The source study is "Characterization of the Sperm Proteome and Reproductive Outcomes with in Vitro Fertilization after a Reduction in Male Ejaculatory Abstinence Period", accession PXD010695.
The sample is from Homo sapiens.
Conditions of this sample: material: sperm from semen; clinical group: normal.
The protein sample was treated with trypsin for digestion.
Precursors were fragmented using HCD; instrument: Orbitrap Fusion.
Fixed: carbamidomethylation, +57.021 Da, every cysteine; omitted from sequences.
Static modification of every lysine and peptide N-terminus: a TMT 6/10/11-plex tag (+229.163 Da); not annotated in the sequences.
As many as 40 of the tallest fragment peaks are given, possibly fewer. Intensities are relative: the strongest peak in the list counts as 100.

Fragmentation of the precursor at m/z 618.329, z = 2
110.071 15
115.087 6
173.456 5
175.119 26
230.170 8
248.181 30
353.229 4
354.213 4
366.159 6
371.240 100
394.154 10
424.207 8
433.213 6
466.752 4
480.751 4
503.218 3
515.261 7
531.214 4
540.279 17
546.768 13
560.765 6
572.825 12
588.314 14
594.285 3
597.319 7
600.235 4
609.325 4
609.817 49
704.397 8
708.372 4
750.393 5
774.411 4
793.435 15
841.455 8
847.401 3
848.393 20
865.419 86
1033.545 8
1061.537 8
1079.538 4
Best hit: FGCRDPVR (0.95)
Mods: only the fixed ones
Formula: C50[13C]4H87N16[15N]O14S
Monoisotopic mass: 1234.6444 Da
Share of listed intensity explained: 62%
Bond coverage: 4 of 7
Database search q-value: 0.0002
Precursor neutral mass: 1234.643 Da
Order not fixed by the main ion series: F1-C3, P6-V7
Peak assignments:
110.071 15 unknown
115.087 6 unknown
173.456 5 unknown
175.119 26 y1
230.170 8 intact tag
248.181 30 unknown
353.229 4 y3-H2O
354.213 4 y3-NH3
366.159 6 unknown
371.240 100 y3
394.154 10 unknown
424.207 8 b5-H2O²⁺
433.213 6 b5²⁺
466.752 4 unknown
480.751 4 unknown
503.218 3 unknown
515.261 7 unknown
531.214 4 unknown
540.279 17 unknown
546.768 13 unknown
560.765 6 unknown
572.825 12 unknown
588.314 14 unknown
594.285 3 b3
597.319 7 unknown
600.235 4 unknown
609.325 4 p-H2O²⁺
609.817 49 p-NH3²⁺
704.397 8 unknown
708.372 4 unknown
750.393 5 b4
774.411 4 unknown
793.435 15 unknown
841.455 8 unknown
847.401 3 b5-H2O
848.393 20 b5-NH3
865.419 86 b5
1033.545 8 a7
1061.537 8 b7
1079.538 4 unknown